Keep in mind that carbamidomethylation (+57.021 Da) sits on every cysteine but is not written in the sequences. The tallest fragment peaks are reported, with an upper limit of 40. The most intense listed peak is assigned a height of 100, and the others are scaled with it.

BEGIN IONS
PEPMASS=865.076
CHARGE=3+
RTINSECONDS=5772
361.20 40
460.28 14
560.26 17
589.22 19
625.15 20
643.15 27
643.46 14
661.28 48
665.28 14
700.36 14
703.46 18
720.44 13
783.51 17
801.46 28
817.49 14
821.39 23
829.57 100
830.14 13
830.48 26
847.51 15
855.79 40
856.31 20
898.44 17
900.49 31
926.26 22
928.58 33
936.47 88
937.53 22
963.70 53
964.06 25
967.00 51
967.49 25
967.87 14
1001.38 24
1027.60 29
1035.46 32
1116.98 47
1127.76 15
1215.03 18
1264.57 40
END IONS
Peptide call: ASADAGSTPSSVNALNDVDTMEVTIK (0.90)
Modifications: none; Elemental formula: C106H177N29O44S; Explained intensity: 55%; Bond coverage: 10 of 25; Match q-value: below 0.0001; Protein match: Eukaryotic translation initiation factor 3 subunit F (AB1Y20_007574, A0AB34IVL8); Protein's organism: Prymnesium parvum; Neutral mass: 2592.206 Da; Stretches of unproven order: A1-S7, P9-L15, N16-D17, T24-K26
Assignments:
m/z 829.57: b18²⁺
m/z 936.47: y8
m/z 967.00: y18²⁺
m/z 661.28: b8
m/z 1116.98: b23²⁺
m/z 1264.57: y11
m/z 361.20: y3
m/z 928.58: b20-H2O²⁺
m/z 1035.46: y9
m/z 643.15: b8-H2O
m/z 821.39: y7
m/z 589.22: y5
m/z 1215.03: b25-H2O²⁺
m/z 560.26: b7
m/z 460.28: y4
m/z 665.28: b15²⁺
m/z 720.44: y6

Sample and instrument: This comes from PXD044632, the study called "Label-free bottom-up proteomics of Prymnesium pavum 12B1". Sample: Prymnesium parvum. Recorded for this sample: strain: 12B1; material: lyophilized cell pellet; extract: tryptic peptides (urea/SDS lysate). The protease used was trypsin. The peptide ions were fragmented by CID; the mass spectrometer was Orbitrap Fusion. Expect fragment mass errors of up to 0.5 m/z.